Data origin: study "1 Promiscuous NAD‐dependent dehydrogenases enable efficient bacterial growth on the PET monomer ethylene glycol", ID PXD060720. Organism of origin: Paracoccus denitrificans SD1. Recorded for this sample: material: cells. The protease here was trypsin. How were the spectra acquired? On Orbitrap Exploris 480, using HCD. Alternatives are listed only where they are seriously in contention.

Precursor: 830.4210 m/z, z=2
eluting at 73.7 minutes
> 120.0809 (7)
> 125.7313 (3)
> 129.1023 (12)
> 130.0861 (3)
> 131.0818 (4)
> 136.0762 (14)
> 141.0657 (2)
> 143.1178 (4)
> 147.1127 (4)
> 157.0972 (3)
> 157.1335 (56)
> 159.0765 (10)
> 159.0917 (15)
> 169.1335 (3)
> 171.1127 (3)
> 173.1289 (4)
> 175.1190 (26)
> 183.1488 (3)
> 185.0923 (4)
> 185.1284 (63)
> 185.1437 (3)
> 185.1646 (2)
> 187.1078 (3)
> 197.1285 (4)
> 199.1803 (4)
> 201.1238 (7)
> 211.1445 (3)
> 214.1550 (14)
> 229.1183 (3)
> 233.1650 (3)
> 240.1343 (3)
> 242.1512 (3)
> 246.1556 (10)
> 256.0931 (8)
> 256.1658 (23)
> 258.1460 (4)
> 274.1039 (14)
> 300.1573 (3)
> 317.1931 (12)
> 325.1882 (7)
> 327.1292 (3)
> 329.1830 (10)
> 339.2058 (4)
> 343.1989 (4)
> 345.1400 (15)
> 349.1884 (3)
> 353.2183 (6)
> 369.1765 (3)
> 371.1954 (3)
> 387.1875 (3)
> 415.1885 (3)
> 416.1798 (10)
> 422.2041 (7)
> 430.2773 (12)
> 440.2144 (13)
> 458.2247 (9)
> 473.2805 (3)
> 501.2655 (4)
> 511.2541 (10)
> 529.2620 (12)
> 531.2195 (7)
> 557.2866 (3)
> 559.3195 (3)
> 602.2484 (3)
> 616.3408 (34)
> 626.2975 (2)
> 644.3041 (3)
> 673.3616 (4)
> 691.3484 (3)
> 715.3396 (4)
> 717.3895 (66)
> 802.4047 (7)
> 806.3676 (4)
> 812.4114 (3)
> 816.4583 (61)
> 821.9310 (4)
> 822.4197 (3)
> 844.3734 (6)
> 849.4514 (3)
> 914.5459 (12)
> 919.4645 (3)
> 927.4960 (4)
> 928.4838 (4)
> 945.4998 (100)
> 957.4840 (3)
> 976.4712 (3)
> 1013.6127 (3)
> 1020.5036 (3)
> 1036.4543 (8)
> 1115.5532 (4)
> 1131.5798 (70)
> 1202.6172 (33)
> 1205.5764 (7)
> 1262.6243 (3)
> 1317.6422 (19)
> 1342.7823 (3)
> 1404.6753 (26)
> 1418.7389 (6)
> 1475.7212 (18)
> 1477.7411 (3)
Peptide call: ALASDAWEVTGELAAR - secure, 99%
Modified residues: none
Molecular formula: C72H114N20O25
Error: +0.6 ppm
Matched intensity: 75%
Cleavages seen: 14 of 15
Protein match: DUF177 domain-containing protein (Pden_1895, A1B396)
Species: Paracoccus denitrificans
Measured neutral mass: 1658.827 Da
Order not fixed by the main ion series: A1-L2
Fragment matches:
175.12	y1 +R
246.16	y2 +A
317.19	y3 +A
430.28	y4 +L
559.32	y5 +E
616.34	y6 +G
717.39	y7 +T
816.46	y8 +V
945.50	y9 +E
1131.58	y10 +W
1202.62	y11 +A
1317.64	y12 +D
1404.68	y13 +S
1475.72	y14 +A
185.13	b2 +AL
256.17	b3 +A
343.20	b4 +S
458.22	b5 +D
529.26	b6 +A
715.34	b7 +W
927.50	y9-H2O
557.29	y10-H2O²⁺
325.19	b4-H2O
440.21	b5-H2O
511.25	b6-H2O
157.13	a2
501.27	a6
131.08	internal AS-CO
141.07	internal AS-H2O
159.08	internal AS
173.13	internal VT-CO
201.12	internal VT
229.12	internal EV
240.13	internal VTG-H2O
256.09	internal ASD-H2O
258.15	internal VTG
274.10	internal ASD
300.16	internal GEL
345.14	internal ASDA
371.20	internal GELA
387.19	internal LASD
159.09	Imm-W